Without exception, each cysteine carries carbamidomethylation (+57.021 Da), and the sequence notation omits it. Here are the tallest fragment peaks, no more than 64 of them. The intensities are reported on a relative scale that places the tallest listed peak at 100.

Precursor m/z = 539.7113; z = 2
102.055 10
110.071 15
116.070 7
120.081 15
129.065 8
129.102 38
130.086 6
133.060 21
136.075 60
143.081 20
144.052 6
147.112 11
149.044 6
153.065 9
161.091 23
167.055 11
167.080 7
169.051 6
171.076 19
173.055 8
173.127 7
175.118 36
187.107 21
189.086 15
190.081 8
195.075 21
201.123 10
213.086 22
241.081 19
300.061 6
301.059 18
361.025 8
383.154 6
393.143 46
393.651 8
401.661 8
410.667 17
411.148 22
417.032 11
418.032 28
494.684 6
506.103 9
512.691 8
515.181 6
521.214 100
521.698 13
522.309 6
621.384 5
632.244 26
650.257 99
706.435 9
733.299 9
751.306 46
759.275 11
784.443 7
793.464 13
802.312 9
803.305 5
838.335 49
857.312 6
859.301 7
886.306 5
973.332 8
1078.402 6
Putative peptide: [Gln->pyro-Glu]-QESENSCNK, probability 90%
Error: +4.4 ppm
Intensity explained: 20%
Source protein: Protein PRRC2C (PRRC2C, Q9Y520)
Location: 614-622
Precursor neutral mass: 1077.408 Da
Assignments:
| m/z | ion |
|---|---|
| 102.055 | immonium E |
| 129.102 | y1-H2O |
| 130.086 | y1-NH3 |
| 147.112 | y1 |
| 213.086 | a2 |
| 241.081 | b2 |
| 410.667 | y7-H2O++ |
| 733.299 | y6-H2O |
| 751.306 | y6 |
| 838.335 | y7 |

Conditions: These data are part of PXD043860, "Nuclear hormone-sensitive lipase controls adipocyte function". The analysed material came from Homo sapiens. Digested with trypsin. The peptides were measured on Q Exactive. Fragment peaks have been charge-reduced to 1+ wherever their charge could be determined.